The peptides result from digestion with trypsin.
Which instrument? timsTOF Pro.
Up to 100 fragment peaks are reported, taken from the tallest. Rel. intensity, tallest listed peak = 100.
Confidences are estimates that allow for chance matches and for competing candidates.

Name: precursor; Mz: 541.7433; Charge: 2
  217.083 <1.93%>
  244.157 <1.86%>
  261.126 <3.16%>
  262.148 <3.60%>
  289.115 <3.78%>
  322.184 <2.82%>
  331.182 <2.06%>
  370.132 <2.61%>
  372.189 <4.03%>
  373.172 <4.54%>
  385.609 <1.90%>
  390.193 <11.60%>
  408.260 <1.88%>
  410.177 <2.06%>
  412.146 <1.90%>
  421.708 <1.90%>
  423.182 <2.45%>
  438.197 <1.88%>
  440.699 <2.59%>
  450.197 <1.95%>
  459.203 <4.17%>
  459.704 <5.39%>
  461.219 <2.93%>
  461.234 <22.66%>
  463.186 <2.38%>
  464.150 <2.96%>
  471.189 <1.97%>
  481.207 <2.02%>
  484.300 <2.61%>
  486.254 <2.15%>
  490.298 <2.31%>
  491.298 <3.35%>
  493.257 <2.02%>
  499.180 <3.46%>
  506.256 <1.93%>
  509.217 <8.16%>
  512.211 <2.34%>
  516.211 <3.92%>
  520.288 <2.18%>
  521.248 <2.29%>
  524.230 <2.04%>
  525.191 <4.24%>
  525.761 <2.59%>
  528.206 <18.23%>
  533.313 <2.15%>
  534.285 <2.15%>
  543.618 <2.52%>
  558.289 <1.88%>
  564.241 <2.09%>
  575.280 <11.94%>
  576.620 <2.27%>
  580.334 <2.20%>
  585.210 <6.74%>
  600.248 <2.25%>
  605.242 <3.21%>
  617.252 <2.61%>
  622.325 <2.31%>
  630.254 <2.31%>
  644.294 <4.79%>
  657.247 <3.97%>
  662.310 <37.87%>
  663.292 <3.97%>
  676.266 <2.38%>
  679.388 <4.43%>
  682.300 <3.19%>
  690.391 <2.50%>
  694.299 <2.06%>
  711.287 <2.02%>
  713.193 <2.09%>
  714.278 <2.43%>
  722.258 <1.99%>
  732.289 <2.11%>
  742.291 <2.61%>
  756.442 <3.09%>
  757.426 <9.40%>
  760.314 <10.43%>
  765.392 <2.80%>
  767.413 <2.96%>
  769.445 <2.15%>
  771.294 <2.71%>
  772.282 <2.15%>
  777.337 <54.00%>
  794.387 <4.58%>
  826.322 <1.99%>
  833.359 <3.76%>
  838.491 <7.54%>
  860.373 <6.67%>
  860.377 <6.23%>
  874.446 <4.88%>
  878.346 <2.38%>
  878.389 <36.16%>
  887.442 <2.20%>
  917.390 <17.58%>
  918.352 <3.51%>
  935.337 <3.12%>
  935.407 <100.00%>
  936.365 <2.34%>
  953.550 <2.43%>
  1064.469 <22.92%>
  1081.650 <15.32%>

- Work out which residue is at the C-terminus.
  K, that is, lysine.

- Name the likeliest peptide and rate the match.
    FGTDSNAQDK | high, 99%

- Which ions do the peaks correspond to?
  * 390.19 = y3
* 461.23 = y4
* 575.28 = y5
* 662.31 = y6
* 777.34 = y7
* 878.39 = y8
* 935.41 = y9
* 936.37 = b9
* 372.19 = y3-H2O
* 373.17 = y3-NH3
* 644.29 = y6-H2O
* 760.31 = y7-NH3
* 860.37 = y8-H2O
* 917.39 = y9-H2O
* 459.20 = y9-H2O²⁺
* 676.27 = b7-NH3
* 918.35 = b9-H2O
* 217.08 = internal-TD

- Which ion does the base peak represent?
  The signal at m/z 935.407 is annotated y9: the last 9 residues (GTDSNAQDK), charge 1+.